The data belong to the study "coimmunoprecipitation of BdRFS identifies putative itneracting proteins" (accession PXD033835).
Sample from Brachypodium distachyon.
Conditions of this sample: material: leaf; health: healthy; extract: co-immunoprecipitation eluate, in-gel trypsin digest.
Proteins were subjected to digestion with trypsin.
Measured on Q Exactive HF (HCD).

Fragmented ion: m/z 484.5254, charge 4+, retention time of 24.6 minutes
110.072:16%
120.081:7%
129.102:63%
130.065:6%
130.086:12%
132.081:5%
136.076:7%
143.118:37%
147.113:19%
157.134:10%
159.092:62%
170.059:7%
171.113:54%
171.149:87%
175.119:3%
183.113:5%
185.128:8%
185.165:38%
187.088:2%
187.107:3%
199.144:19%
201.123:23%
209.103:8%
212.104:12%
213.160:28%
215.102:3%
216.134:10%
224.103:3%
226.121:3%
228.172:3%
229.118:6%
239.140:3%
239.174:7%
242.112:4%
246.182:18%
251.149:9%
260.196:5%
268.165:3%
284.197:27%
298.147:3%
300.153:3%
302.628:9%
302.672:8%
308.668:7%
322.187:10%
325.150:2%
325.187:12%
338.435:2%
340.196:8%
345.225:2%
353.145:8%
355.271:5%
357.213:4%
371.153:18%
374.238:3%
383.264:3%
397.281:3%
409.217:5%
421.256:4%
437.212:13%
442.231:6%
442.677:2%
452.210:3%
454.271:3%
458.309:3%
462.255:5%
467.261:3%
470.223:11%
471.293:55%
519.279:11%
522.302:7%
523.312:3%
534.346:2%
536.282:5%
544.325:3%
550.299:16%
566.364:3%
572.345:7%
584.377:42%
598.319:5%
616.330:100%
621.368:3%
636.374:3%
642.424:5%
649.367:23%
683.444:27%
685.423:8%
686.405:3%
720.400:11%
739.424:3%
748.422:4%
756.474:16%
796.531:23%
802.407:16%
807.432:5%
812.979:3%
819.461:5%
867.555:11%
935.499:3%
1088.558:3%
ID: VVDLAHLVASKWPGSEVK, high
Molecular formula: C89H143N23O25
Calculated mass: 1934.0625 Da
Precursor error: +5.1 ppm
Matched intensity: 44%
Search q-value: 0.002
Protein match: Glyceraldehyde-3-phosphate dehydrogenase (LOC100829538, A0A0Q3LKL4)
Location: 406-423
Observed mass: 1934.072 Da
Assignments: imm H = 110.07, y1-H2O = 129.10, y1-NH3 = 130.09, y1 = 147.11, imm W = 159.09, a2 = 171.15, b2 = 199.14, int PGS-H2O = 224.10, y2-H2O = 228.17, int PGS = 242.11, y2 = 246.18, int LVA = 284.20, y6-NH3++ = 300.15, y6++ = 308.67, int LAH = 322.19, y3-H2O = 357.21, int PGSE = 371.15, int AHLV = 421.26, int DLAH = 437.21, y4 = 462.26, int PGSEV = 470.22, y5 = 519.28, y10-NH3++ = 536.28, y6-H2O = 598.32, y6 = 616.33, y7 = 802.41